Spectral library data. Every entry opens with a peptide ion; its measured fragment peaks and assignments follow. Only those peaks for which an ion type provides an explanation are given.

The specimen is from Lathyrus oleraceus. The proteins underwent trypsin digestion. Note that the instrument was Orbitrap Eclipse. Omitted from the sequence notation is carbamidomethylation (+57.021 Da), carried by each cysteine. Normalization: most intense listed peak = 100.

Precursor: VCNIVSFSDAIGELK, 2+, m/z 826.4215
1392.734 (24) "y13"
1375.716 (3) "y13-NH3"
1278.692 (16) "y12"
1165.608 (99) "y11"
1147.598 (5) "y11-H2O"
1066.541 (100) "y10"
1048.531 (4) "y10-H2O"
979.508 (24) "y9"
832.439 (23) "y8"
745.402 (8) "y7"
630.383 (18) "y6"
569.275 (3) "b5-NH3"
559.345 (11) "y5"
487.234 (34) "b4"
470.208 (4) "b4-NH3"
459.238 (26) "a4"
446.261 (31) "y4"
388.165 (22) "int CNI"
374.149 (60) "b3"
371.231 (2) "y3-H2O"
327.203 (5) "int NIV"
300.157 (4) "int DAI"
275.081 (19) "int CN"
260.197 (10) "y2"
260.106 (56) "b2"
235.108 (2) "int SF"
232.111 (6) "a2"
228.134 (8) "int NI"
200.139 (16) "int NI-CO"
147.113 (5) "y1"
133.042 (2) "Imm-C(cam)"
130.086 (2) "y1-NH3"
129.102 (6) "y1-H2O"
120.080 (9) "Imm-F"
Confidence: near certain

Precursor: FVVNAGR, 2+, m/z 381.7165
615.357 (13) "y6"
516.289 (87) "y5"
499.263 (5) "y5-NH3"
417.221 (27) "y4"
400.194 (8) "y4-NH3"
372.711 (8) "p-H2O^2+"
303.178 (6) "y3"
286.151 (6) "y3-NH3"
285.157 (2) "int VNA"
247.144 (9) "b2"
232.141 (2) "y2"
219.149 (57) "a2"
215.114 (3) "y2-NH3"
214.119 (5) "int VN"
186.124 (1) "int VN-CO"
186.087 (2) "int NA"
175.119 (21) "y1"
158.092 (8) "y1-NH3"
157.108 (1) "y1-H2O"
129.066 (6) "int AG"
120.081 (100) "Imm-F"
112.087 (2) "Imm-R-NH3"
101.071 (3) "int AG-CO"
87.055 (1) "Imm-N"
72.081 (16) "Imm-V"
Confidence: near certain

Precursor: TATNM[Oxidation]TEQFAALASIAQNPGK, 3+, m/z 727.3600
1182.510 (40) "b11"
1165.488 (14) "b11-NH3"
1164.505 (20) "b11-H2O"
1111.474 (17) "b10"
1093.469 (13) "b10-H2O"
1069.597 (19) "y11"
1040.439 (27) "b9"
998.576 (18) "y10"
893.367 (65) "b8"
885.476 (71) "y9"
875.364 (18) "b8-H2O"
814.439 (93) "y8"
797.417 (13) "y8-NH3"
765.302 (10) "b7"
614.325 (100) "y6"
543.285 (23) "y5"
535.218 (12) "b5"
526.262 (10) "y5-NH3"
415.228 (33) "y4"
313.186 (30) "int IAQ"
301.186 (83) "y3"
256.164 (10) "int AAL"
204.132 (10) "y2"
147.112 (24) "y1"
129.101 (26) "y1-H2O"
120.080 (85) "Imm-F"
Confidence: near certain

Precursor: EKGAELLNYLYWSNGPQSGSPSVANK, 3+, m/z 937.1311
1515.718 (14) "y15"
1498.698 (10) "y15-NH3"
1463.713 (6) "b12-NH3"
1462.757 (6) "b12-H2O"
1329.639 (47) "y14"
1312.621 (20) "y14-NH3"
1294.667 (49) "b11"
1277.659 (9) "b11-NH3"
1276.628 (9) "y24^2+"
1242.607 (30) "y13"
1225.589 (9) "y13-NH3"
1131.606 (45) "b10"
1128.567 (65) "y12"
1114.582 (12) "b10-NH3"
1113.594 (12) "b10-H2O"
1071.546 (69) "y11"
1053.526 (9) "y11-H2O"
1018.520 (42) "b9"
1000.509 (11) "b9-H2O"
974.490 (13) "y10"
957.477 (8) "y10-NH3"
956.488 (8) "y10-H2O"
855.461 (25) "b8"
846.434 (83) "y9"
831.386 (8) "y16-NH3^2+"
828.423 (6) "y9-H2O"
759.401 (75) "y8"
758.367 (9) "y15^2+"
749.847 (9) "y15-NH3^2+"
723.407 (8) "b7-H2O"
702.381 (27) "y7"
628.333 (12) "b6"
615.348 (100) "y6"
598.323 (10) "y6-NH3"
597.338 (6) "y6-H2O"
564.790 (15) "y12^2+"
555.784 (10) "y12-H2O^2+"
554.262 (6) "int NYLY"
536.276 (44) "y11^2+"
527.760 (8) "y11-NH3^2+"
518.295 (9) "y5"
515.249 (7) "b5"
509.764 (7) "b9^2+"
497.232 (11) "b5-H2O"
487.254 (6) "a5"
479.234 (5) "y10-NH3^2+"
469.243 (5) "int PSVAN"
431.264 (15) "y4"
391.199 (17) "int LNY"
371.191 (9) "int GAEL"
355.199 (6) "int PSVA"
350.151 (7) "int YW"
332.194 (53) "y3"
322.157 (9) "int YW-CO"
315.167 (8) "b3"
313.152 (5) "int PQS"
278.112 (8) "int NY"
277.155 (8) "int YL"
261.156 (34) "y2"
258.145 (6) "b2"
258.110 (6) "int GAE"
250.117 (5) "int NY-CO"
249.161 (5) "int YL-CO"
244.130 (7) "y2-NH3"
240.135 (11) "b2-H2O"
228.136 (4) "int LN"
226.119 (21) "int PQ"
159.091 (53) "Imm-W"
147.113 (8) "y1"
136.075 (42) "Imm-Y"
130.086 (6) "y1-NH3"
129.102 (29) "y1-H2O"
Confidence: near certain

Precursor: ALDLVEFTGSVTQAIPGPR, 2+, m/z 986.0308
1558.831 (6) "y15"
1459.751 (35) "y14"
1330.709 (25) "y13"
1183.644 (34) "y12"
1083.600 (50) "y11 iso1"
1082.594 (45) "y11"
1025.574 (15) "y10"
938.545 (11) "y9"
839.475 (23) "y8"
788.426 (4) "b7"
738.424 (6) "y7"
641.352 (9) "b6"
610.366 (9) "y6"
539.332 (16) "y5"
512.308 (9) "b5"
484.313 (6) "a5"
441.274 (3) "int LDLV"
426.246 (100) "y4"
413.239 (23) "b4"
409.218 (9) "y4-NH3"
385.244 (13) "a4"
342.203 (6) "int LDL"
328.187 (8) "int DLV"
300.155 (55) "b3"
229.118 (9) "int LD"
201.123 (5) "int VT"
185.128 (5) "b2"
157.133 (6) "a2"
120.080 (2) "Imm-F"
Confidence: near certain